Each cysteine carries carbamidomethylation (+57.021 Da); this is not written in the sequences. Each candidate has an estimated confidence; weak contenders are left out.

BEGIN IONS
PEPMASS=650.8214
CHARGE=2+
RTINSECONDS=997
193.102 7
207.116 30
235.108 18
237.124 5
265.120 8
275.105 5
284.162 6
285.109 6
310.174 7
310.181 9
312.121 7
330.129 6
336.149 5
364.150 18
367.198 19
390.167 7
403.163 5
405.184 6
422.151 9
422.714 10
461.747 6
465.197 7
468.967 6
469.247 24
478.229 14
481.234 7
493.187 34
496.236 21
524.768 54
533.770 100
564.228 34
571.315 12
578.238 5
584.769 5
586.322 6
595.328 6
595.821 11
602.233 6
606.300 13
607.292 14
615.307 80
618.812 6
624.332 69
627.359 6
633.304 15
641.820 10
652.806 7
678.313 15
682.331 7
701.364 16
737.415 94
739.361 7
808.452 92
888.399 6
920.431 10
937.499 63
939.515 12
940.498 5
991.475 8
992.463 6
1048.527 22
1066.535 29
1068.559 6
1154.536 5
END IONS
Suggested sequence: AYEEAIKEGYK [99%]
Molecular formula: C59H89N13O20
Calculated mass: 1299.6347 Da
Mass error: -4.9 ppm
Explained intensity: 75%
Backbone bonds with an ion: 10 of 10
From protein: S-adenosylmethionine:tRNA ribosyltransferase-isomerase (queA, A0A1G5K634)
Protein positions: 328-338
Peak identities: 207.116 is a2+, 235.108 is b2+, 310.174 is y2+, 330.129 is internal EEA, 336.149 is a3+, 364.150 is b3+, 367.198 is y3+, 422.151 is internal YEE, 465.197 is a4+, 469.247 is y8++, 478.229 is y4-H2O+, 493.187 is b4+, 496.236 is y4+, 524.768 is y9-H2O++, 533.770 is y9++, 564.228 is b5+, 606.300 is y10-H2O++, 615.307 is y10++, 624.332 is y5+, 641.820 is prec-H2O++, 737.415 is y6+, 808.452 is y7+, 937.499 is y8+, 991.475 is b9+, 1048.527 is y9-H2O+, 1066.535 is y9+, 1154.536 is b10+

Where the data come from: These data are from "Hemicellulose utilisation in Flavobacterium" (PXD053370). Sampled organism(s): Flavobacterium sp. F52. Conditions of this sample: material: whole cells; medium: minimal A medium with glucose. The digesting enzyme was trypsin. The experiment used Orbitrap Fusion as its mass spectrometer.